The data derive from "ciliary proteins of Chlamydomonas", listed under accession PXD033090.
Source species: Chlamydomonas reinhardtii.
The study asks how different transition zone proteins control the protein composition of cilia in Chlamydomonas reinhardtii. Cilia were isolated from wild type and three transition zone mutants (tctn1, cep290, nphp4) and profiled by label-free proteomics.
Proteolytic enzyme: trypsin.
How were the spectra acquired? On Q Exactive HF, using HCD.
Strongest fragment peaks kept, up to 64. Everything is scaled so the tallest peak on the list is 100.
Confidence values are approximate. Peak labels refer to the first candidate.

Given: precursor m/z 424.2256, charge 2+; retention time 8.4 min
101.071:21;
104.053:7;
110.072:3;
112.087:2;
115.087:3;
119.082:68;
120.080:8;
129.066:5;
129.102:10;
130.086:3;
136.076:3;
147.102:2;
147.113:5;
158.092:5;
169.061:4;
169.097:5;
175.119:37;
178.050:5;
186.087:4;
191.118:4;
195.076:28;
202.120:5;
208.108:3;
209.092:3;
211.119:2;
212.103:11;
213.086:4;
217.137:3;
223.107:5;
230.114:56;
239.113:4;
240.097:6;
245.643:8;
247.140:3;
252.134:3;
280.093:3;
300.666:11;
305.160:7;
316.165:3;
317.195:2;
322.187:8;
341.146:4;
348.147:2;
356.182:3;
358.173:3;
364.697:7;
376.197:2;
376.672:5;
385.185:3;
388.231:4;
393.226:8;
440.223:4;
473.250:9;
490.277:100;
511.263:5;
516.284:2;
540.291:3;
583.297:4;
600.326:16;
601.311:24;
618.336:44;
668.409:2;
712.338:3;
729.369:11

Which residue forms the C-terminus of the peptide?
R, arginine.

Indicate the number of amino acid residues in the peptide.
It contains 7 residues.

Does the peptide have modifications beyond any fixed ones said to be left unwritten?
No, none to report.

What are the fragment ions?
175.119 = y(1) +R, 322.187 = y(2) +F, 393.226 = y(3) +A, 490.277 = y(4) +P, 245.643 = y(4)^2, 618.336 = y(5) +Q, 230.114 = b(2) +TQ, 358.173 = b(3) +Q, 158.092 = y(1)-NH3, 305.160 = y(2)-NH3, 376.197 = y(3)-NH3, 473.250 = y(4)-NH3, 601.311 = y(5)-NH3, 729.369 = y(6)-NH3, 212.103 = b(2)-H2O, 213.086 = b(2)-NH3, 341.146 = b(3)-NH3, 202.120 = a(2), 169.097 = int PA, 316.165 = int PAF, 101.071 = Imm-Q, 112.087 = Imm-R-NH3, 120.080 = Imm-F

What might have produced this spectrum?
#1 TQQPAFR | 99%
Probable second peptide in the scan: ARPDAMDGAAAAR, 3+, precursor 424.88. Ions: 317.195 = y(3), 388.231 = y(4), 440.223 = b(4), 511.263 = b(5)